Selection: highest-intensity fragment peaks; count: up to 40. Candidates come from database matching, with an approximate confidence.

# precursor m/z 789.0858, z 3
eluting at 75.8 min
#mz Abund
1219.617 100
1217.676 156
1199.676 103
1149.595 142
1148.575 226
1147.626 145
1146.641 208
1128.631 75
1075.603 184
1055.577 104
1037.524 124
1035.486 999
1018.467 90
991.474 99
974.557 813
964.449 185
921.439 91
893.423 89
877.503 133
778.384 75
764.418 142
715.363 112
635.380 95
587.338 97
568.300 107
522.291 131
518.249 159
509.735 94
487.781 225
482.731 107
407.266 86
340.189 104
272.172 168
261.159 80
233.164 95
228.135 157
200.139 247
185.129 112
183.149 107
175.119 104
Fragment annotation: 407.27 (y3), 522.29 (y4), 635.38 (y5), 764.42 (y6), 877.50 (y7), 974.56 (y8), 487.78 (y8(2+)), 1075.60 (y9), 1146.64 (y10), 1217.68 (y11), 228.14 (b2), 778.38 (b7), 964.45 (b9), 482.73 (b9(2+)), 1035.49 (b10), 518.25 (b10(2+)), 1148.58 (b11), 1219.62 (b12), 1128.63 (y10-H2O), 1199.68 (y11-H2O), 1018.47 (b10-NH3), 509.74 (b10-NH3(2+)), 200.14 (a2), 185.13 (int AI), 233.16 (int FI-CO), 261.16 (int FI), 340.19 (int PLE), 568.30 (int PLEID), 715.36 (int PLEIDF)
Proposed sequence: NIQDGHLDAAIAATPLEIDFIK, probability 0.99
Precursor mass error: +1.3 ppm
Explained intensity: 81%
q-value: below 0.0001
Precursor neutral mass: 2364.236 Da
Residues the ladder does not order: N1-I2, Q3-L7, D8-A9, F20-K22

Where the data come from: The sample was obtained from Maribacter sp. MAR_2009_72. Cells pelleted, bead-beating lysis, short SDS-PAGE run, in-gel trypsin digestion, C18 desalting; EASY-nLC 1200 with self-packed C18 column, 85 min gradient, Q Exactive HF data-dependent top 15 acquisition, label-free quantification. Sample conditions: strain: MAR_2009_72 (DSM 29384); material: cells; medium: HaHa_100V with 0.3 g/L casamino acids; treatment: galactose; dose: 2 g/L; time: harvest at OD600 0.25. The sample was digested using trypsin. Mass spectrometer: Q Exactive HF. Fragmentation method: HCD.